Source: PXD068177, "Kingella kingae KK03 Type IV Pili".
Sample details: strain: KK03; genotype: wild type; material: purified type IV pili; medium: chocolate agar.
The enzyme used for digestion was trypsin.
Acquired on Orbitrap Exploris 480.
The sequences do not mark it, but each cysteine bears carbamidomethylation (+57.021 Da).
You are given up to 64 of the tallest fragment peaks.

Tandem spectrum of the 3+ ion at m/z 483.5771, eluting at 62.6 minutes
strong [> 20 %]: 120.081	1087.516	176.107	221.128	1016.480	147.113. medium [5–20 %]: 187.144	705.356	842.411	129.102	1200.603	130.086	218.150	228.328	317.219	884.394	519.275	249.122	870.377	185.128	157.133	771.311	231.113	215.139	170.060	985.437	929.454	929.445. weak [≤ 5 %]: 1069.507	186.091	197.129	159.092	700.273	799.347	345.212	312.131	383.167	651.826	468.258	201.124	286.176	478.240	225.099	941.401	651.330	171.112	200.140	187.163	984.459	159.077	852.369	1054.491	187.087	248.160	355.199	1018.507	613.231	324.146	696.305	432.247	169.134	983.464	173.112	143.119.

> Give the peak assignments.
147.113 = y1, 218.150 = y2, 317.219 = y3, 432.247 = y4, 519.275 = y5, 705.356 = y6, 842.411 = y7, 929.445 = y8, 1016.480 = y9, 1087.516 = y10, 1200.603 = y11, 651.330 = y12^2+, 249.122 = b2, 129.102 = y1-H2O, 130.086 = y1-NH3, 200.140 = y2-H2O, 201.124 = y2-NH3, 1069.507 = y10-H2O, 231.113 = b2-H2O, 221.128 = a2, 143.119 = internal VA-CO, 157.133 = internal LA-CO, 159.077 = internal AS, 171.112 = internal VA, 185.128 = internal LA, 187.144 = internal TL-CO, 197.129 = internal TL-H2O, 215.139 = internal TL, 225.099 = internal SH, 286.176 = internal TLA, 312.131 = internal SSH, 324.146 = internal HW, 383.167 = internal ASSH, 120.081 = imm(F), 159.092 = imm(W), 651.826 = y12^2+ isotope

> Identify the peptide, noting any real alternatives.
FTLASSHWSDVAK 0.99

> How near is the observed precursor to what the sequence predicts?
The theoretical value, m/z 483.5771, yields a relative error of -0.1 ppm.

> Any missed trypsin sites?
Missed sites: 0.